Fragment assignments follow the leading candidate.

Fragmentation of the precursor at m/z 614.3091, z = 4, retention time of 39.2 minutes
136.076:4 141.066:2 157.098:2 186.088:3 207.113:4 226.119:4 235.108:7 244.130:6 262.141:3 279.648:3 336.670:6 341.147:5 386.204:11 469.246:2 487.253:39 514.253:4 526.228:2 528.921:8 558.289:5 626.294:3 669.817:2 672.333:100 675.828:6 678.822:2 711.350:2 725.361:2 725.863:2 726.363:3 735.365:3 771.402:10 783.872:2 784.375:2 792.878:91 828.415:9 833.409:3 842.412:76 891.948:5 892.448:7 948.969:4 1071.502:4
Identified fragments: 672.33 = y7, 792.88 = b15++, 842.41 = b16++, 487.25 = y4, 386.20 = y8++, 771.40 = y8, 528.92 = b15+++, 235.11 = b2, 892.45 = b17++ isotope, 244.13 = y4++, 336.67 = y7++, 891.95 = b17++, 341.15 = internal PQD, 558.29 = y5, 948.97 = b19++, 1071.50 = b10, 514.25 = internal PSTID, 207.11 = a2, 136.08 = Imm-Y, 226.12 = internal PQ, 186.09 = internal GGA, 833.41 = b16-H2O++, 726.36 = b14-H2O++, 279.65 = y5++, 735.37 = b14++, 262.14 = y2, 678.82 = b13++, 157.10 = internal VG, 784.38 = b15-H2O++ isotope, 469.25 = y4-H2O, 783.87 = b15-H2O++, 669.82 = b13-H2O++
Proposed sequence: YAVTAGHFSHPSTIDVVGGAPQDK
Match confidence: 0.90
Modified residues: none
Chemical formula: C109H164N30O35
Calculated mass: 2453.1975 Da
Error: +4.0 ppm
Share of listed intensity explained: 94%
Protein: Integrin alpha-9 (ITGA9, Q13797)
Protein positions: 249-272
Taxon: Homo sapiens
Precursor neutral mass: 2453.207 Da

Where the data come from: Species sampled: Homo sapiens. Precursor fragmentation: HCD.